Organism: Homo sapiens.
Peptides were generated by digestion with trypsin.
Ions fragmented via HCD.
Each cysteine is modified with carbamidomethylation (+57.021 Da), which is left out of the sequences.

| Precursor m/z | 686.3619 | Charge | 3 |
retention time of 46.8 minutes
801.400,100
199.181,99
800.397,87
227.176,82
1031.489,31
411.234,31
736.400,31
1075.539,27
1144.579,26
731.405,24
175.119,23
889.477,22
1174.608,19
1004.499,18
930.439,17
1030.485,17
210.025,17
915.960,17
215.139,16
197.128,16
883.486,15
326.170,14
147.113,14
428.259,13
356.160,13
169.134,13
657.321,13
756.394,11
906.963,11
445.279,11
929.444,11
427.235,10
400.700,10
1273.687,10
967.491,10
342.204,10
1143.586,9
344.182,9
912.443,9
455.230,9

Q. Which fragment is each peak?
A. 147.113: y1 +K, 445.279: y4 +GQL, 731.405: y7 +GTQ, 889.477: y9 +GT, 1004.499: y10 +N[Deamidated], 1075.539: y11 +A, 1174.608: y12 +V, 1273.687: y13 +V, 915.960: y18^2, 227.176: b2 +LL, 342.204: b3 +D, 883.486: b8, 906.963: y18-H2O^2, 199.181: a2

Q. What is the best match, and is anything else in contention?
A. LLDAENKVVAN[Deamidated]GTGTQGQLK, probability 90%

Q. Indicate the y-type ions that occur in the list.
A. y1, y4, y7, y9, y10, y11, y12, y13 and y18.

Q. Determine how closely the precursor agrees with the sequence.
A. We calculate m/z 686.3673, so the error is -7.9 ppm.